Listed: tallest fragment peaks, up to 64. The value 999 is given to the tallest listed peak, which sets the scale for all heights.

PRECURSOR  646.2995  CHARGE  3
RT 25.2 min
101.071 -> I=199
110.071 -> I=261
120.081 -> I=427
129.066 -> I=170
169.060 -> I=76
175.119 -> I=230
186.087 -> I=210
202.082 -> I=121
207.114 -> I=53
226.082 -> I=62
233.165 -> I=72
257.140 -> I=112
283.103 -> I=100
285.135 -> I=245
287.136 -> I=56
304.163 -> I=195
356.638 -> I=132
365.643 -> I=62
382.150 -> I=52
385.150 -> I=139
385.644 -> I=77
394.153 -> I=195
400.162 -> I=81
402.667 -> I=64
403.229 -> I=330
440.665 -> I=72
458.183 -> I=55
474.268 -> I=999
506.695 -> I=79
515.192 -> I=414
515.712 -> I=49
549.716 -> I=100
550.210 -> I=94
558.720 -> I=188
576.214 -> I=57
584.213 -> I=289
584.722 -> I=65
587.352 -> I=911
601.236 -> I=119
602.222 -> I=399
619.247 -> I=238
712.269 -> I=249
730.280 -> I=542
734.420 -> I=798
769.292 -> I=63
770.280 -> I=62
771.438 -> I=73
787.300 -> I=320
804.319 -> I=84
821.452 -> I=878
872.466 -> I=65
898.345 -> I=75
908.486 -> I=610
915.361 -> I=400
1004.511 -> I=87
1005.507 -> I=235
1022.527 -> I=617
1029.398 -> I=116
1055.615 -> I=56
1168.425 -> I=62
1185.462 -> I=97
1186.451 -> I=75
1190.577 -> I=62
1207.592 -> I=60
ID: HFDDSQGQNSSFLAVER
Est. probability: 0.99
Mods: none; Formula: C82H121N25O30; Calculated monoisotopic mass: 1935.8711 Da; Precursor error: +2.9 ppm; Share of listed intensity explained: 88%; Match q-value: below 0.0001; Source protein: Putative membrane protein (Celly_0086, F0RFW1); Protein positions: 182-198; Organism: Cellulophaga lytica; Observed mass: 1935.877 Da; Order not shown by the fragments: H1-F2
Fragment assignments: 474.268 = y4+; 587.352 = y5+; 821.452 = y7+; 734.420 = y6+; 1022.527 = y9+; 908.486 = y8+; 730.280 = b6+; 120.081 = imm(F); 515.192 = b4+; 915.361 = b8+; 602.222 = b5+; 403.229 = y3+; 787.300 = b7+; 584.213 = b5-H2O+; 110.071 = imm(H); 712.269 = b6-H2O+; 285.135 = b2+; 1005.507 = y9-NH3+; 175.119 = y1+; 186.087 = internal QG; 101.071 = imm(Q); 394.153 = b7++; 304.163 = y2+; 558.720 = b10++; 385.150 = b7-H2O++; 356.638 = b6-H2O++; 202.082 = internal NS; 1029.398 = b9+; 257.140 = a2+; 549.716 = b10-H2O++; 1185.462 = b11-H2O+; 550.210 = b10-NH3++; 1004.511 = y9-H2O+; 400.162 = b3+; 506.695 = b9-NH3++; 385.644 = b7-NH3++; 1186.451 = b11-NH3+; 769.292 = b7-H2O+; 770.280 = b7-NH3+; 1190.577 = y11-NH3+; 365.643 = b6++; 287.136 = y2-NH3+; 458.183 = b8++; 382.150 = b3-H2O+

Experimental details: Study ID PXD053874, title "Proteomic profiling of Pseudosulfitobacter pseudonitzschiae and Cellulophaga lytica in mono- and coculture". Organisms in this study: Cellulophaga lytica and Pseudosulfitobacter pseudonitzschiae. Recorded for this sample: material: cells from agar colonies; medium: RMAR agar (1.2% agar). The proteins had been digested by trypsin. The measurements used Orbitrap Exploris 480 as the mass spectrometer and HCD for fragmentation.